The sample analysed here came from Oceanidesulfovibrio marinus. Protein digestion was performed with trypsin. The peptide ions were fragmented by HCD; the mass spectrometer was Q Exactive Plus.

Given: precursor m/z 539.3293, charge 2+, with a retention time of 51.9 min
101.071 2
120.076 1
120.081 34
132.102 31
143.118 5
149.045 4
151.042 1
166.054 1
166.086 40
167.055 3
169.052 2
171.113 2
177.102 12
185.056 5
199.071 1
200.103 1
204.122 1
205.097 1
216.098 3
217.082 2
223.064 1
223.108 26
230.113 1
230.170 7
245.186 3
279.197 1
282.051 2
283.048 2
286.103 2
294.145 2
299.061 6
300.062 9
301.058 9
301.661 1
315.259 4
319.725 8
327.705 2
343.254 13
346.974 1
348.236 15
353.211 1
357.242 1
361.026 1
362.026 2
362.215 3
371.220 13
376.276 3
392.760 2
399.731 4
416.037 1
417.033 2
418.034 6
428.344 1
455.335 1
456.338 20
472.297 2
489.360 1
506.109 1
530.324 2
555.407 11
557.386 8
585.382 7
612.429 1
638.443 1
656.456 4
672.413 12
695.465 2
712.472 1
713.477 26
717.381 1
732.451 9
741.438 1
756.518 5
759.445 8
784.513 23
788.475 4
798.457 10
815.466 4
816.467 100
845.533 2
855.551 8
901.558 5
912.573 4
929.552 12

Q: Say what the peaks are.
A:
y_1 +F	166.086
y_2 +G	223.108
y_3 +A	294.145
b_1 +[TMT6plex]-I	343.254
b_2 +L	456.338
b_3 +V	555.407
b_4 +T	656.456
b_5 +G	713.477
b_6 +A	784.513
b_7 +A	855.551
b_8 +G	912.573
y_2-H2O	205.097
b_4-H2O	638.443
b_5-H2O	695.465
a_1	315.259
a_2	428.344
a_6	756.518
prec-H2O^2	530.324
GAA internal	200.103
TGA internal	230.113
Imm-F	120.081
tag ion	230.170

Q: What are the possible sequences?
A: [TMT6plex]-ILVTGAAGF (0.99)